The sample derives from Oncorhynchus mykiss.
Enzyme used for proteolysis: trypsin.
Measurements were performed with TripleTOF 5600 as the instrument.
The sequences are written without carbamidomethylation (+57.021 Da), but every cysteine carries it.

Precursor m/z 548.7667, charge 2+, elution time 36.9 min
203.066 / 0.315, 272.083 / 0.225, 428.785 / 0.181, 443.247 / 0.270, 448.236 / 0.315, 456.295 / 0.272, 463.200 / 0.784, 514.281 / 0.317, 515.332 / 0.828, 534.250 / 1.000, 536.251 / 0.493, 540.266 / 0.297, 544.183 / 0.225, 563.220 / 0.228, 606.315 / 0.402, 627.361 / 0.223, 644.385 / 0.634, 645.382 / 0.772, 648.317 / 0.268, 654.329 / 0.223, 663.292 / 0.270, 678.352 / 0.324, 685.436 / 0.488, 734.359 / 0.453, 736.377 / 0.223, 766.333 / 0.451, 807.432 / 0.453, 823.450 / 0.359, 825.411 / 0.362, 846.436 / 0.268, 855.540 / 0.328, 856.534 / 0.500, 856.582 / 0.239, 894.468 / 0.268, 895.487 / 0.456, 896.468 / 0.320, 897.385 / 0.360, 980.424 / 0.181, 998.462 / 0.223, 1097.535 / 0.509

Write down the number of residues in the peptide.
Residues: 9.

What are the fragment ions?
b2 (203.066); y4 (515.332); y6 (807.432); y7 (894.468)

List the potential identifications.
1. SDSYELQVR: 99%

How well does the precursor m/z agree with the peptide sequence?
The calculated m/z equals 548.7671; accordingly, the error equals -0.7 ppm.

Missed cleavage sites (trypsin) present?
The peptide contains none.

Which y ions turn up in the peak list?
y4, y6 and y7.

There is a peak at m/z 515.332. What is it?
m/z 515.332 is labelled y4, which refers to the last 4 residues (LQVR), charge 1+.